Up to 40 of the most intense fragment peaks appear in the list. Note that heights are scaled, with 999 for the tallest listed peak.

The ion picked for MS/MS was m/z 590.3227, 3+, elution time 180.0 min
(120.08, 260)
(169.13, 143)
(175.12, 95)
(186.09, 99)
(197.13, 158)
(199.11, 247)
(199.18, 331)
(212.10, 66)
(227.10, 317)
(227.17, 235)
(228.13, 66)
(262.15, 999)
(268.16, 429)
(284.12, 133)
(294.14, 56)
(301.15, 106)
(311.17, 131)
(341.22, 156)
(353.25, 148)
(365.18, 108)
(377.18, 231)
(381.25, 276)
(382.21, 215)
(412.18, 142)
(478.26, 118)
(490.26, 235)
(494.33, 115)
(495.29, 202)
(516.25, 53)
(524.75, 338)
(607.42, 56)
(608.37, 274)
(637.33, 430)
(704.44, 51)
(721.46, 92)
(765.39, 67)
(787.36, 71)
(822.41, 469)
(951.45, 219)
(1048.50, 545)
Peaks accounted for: y2 (262.15), y9 (1048.50), y7 (822.41), y5 (637.33), internal PVA (268.16), y9^2 (524.75), a2 (199.18), internal PE (227.10), internal PVAI (381.25), b6 (608.37), imm(F) (120.08), internal PE-CO (199.11), y4 (490.26), b2 (227.17), y3 (377.18), y8 (951.45), internal NPVA (382.21), internal PV (197.13), b3 (341.22), internal PV-CO (169.13), internal PEGQ (412.18), internal PEG (284.12), internal NPV (311.17), internal GQ (186.09), y1 (175.12), b7 (721.46), y6 (765.39), internal NP (212.10), internal LN (228.13), y9-NH3^2 (516.25), b7-NH3 (704.44)
Proposed peptides:
1) ILNPVAIPEGQFIDSR - near certain, 99%
Chemical formula: C80H129N21O24
Theoretical neutral mass: 1767.9519 Da
Intensity explained: 88%
Bond coverage: 12 of 15
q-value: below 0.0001
From protein: Myosin-6 (MYH6, P13533)
Taxon: Homo sapiens

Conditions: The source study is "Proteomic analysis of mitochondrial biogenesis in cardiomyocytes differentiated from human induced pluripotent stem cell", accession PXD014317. The study's record names Homo sapiens and Mus musculus. The sample: material: iPSC-derived cardiomyocytes; time: day 105 of differentiation; extract: mitochondria-enriched protein extract. Digestion: trypsin. The instrument used was Q Exactive.